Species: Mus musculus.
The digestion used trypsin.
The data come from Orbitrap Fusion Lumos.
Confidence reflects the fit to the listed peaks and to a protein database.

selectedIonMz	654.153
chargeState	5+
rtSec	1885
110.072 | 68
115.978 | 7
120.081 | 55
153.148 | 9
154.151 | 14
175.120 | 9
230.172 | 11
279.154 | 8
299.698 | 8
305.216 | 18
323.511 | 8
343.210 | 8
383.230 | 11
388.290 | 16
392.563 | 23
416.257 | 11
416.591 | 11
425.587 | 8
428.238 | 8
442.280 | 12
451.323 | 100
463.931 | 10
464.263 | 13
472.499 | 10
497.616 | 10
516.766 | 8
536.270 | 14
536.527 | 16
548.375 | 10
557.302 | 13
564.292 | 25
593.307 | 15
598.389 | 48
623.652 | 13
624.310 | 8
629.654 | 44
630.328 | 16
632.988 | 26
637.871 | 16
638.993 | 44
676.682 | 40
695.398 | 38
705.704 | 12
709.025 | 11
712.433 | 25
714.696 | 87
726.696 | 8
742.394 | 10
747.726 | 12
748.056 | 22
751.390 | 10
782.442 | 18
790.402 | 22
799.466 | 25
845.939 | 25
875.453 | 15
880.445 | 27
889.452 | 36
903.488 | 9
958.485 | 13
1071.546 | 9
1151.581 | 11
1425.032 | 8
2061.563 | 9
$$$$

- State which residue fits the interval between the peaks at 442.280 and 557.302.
  Between the peaks lies a gap of 115.022, matching aspartate (D), for which the residue mass is 115.027.

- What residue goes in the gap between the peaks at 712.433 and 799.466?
  The match is serine (S): gap 87.033, residue mass 87.032.

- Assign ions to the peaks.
  y1 at 451.32; y2 at 598.39; y2^2+ at 299.70; y3 at 712.43; y4 at 799.47; b1 at 442.28; b2 at 557.30; b2^2+ at 279.15; b5^3+ at 392.56; b6^2+ at 637.87; b6^3+ at 425.59; b7^2+ at 695.40; b7^3+ at 463.93; b10^2+ at 845.94; b10^3+ at 564.29; b11^2+ at 889.45; b11^3+ at 593.31; b12^3+ at 638.99; b13^3+ at 676.68; b14^2+ at 1071.55; b14^3+ at 714.70; b15^3+ at 747.73; b16^3+ at 790.40; y4-NH3 at 782.44; b8-NH3^2+ at 751.39; b11-H2O^2+ at 880.45; int. HLNV at 464.26; immonium H at 110.07; immonium F at 120.08; whole tag at 305.22; b15^3+ M+1 at 748.06

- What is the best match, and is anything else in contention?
  [TMTpro]-HDGK[TMTpro]EVDEGDSHLNVQVSNFK[TMTpro]
Probability correct: 0.99
Competing matches: none found

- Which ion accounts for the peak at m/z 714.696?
  m/z 714.696 is assigned as b14^3+, that is, the first 14 residues (HDGKEVDEGDSHLN), charge 3+.

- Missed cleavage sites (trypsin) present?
  1, C-terminal to K4.